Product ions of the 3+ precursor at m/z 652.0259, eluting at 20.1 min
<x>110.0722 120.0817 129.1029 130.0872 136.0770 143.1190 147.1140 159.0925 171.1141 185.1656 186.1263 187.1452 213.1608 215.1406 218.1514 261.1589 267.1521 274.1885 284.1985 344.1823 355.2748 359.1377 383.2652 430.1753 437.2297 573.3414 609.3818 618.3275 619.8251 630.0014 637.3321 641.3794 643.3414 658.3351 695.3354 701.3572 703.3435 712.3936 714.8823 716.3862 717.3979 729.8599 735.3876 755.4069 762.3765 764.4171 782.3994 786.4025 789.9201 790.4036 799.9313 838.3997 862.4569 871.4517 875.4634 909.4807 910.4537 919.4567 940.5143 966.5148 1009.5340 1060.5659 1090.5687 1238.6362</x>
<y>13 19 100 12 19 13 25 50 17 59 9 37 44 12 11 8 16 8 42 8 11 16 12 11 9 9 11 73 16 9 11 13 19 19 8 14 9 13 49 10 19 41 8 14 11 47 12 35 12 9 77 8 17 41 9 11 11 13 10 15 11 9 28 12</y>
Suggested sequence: VIAVLGYGSQGHAQAQNLK
Confidence: 0.99
Modifications: none; Calculated mass: 1953.0432 Da; Explained intensity: 48%; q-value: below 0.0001; Protein: Ketol-acid reductoisomerase (NADP(+)) (ilvC, A0A8S0XBV1); Taxon: Acididesulfobacillus acetoxydans; Precursor neutral mass: 1953.056 Da
Peak identities: y1 at 147.1140, y5 at 573.3414, y8 at 909.4807, y9 at 966.5148, y12 at 1238.6362, y12^2 at 619.8251, y13^2 at 701.3572, y14^2 at 729.8599, y15^2 at 786.4025, y17^2 at 871.4517, b2 at 213.1608, b3 at 284.1985, b4 at 383.2652, y1-18 at 129.1029, y1-17 at 130.0872, y7-17 at 755.4069, y17-18^2 at 862.4569, b13-18^2 at 618.3275, b16-17^2 at 782.3994, a2 at 185.1656, a4 at 355.2748, H immonium at 110.0722, Y immonium at 136.0770

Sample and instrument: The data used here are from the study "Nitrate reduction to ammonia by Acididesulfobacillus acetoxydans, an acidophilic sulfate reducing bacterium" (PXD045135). organism=Acididesulfobacillus acetoxydans. Sample conditions: strain: DSM 29876; material: cells; medium: anoxic basal medium with glycerol and yeast extract; time: mid-exponential phase; treatment: nitrate as electron acceptor (20 mM nitrate). Digested with trypsin. Acquired on Orbitrap Exploris 480 with HCD.